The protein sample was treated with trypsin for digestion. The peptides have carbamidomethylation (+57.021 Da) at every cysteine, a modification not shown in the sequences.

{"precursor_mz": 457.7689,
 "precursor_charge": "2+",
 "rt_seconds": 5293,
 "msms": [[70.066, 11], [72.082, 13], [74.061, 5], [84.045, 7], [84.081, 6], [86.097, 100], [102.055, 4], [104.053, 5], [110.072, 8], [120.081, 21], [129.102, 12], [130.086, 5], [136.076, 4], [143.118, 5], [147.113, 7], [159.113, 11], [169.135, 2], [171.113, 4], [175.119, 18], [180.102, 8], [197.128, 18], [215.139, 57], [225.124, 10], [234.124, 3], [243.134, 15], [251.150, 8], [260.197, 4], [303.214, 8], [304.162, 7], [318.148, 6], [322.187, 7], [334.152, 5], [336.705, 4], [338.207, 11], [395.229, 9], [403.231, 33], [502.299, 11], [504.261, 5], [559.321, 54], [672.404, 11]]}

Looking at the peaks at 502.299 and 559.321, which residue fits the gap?
The step is 57.022; glycine (G) has residue mass 57.021 and matches it.

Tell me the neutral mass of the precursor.
Multiplying (m/z − 1.00728) by 2 gives a neutral mass of 913.523 Da.

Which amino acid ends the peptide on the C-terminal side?
It is arginine (R).

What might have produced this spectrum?
ELLGVVER
Confidence in the match: 0.99
Other contenders: n/a

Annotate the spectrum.
- immonium L/I, 86.097
- a2+, 215.139
- y5+, 559.321
- y3+, 403.231
- y1+, 175.119
- b2+, 243.134
- immonium V, 72.082
- y4+, 502.299
- y6+, 672.404
- b3-H2O+, 338.207
- b2-H2O+, 225.124
- b4-H2O+, 395.229
- y2+, 304.162
- immonium E-H2O, 84.045
- internal LG-CO, 143.118
- y6++, 336.705
- a1+, 102.055
- internal LG, 171.113

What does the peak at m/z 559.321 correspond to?
The signal at m/z 559.321 corresponds to y5+, namely the last 5 residues (GVVER), charge 1+.